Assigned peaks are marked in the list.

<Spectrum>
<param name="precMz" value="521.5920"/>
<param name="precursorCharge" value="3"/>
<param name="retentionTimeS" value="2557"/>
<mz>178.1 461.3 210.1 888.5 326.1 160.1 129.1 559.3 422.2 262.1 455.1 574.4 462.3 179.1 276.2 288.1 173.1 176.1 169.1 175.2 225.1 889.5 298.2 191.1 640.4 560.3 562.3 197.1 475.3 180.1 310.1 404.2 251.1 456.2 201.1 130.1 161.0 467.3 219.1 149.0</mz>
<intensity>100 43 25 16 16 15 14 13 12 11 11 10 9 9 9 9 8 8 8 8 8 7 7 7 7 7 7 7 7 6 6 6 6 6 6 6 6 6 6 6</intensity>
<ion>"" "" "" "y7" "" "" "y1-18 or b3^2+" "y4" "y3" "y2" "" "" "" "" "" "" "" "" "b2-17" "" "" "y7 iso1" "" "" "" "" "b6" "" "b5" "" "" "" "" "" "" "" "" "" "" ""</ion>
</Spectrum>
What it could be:
1. KGAFASLSELHC(+57.02)DK - 0.99
Modified residues: carbamidomethylation on C12 | Chemical formula: C67H107N19O22S | Calculated mass: 1561.7559 Da | Bonds covered: 6 of 13 | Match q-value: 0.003 | Termini: one end was not made by the enzyme | Order not shown by the fragments: K1-A5, S8-L10, D13-K14

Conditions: The protein sample was treated with trypsin for digestion. Fragmentation: HCD. Fragment tolerance: 0.5 m/z.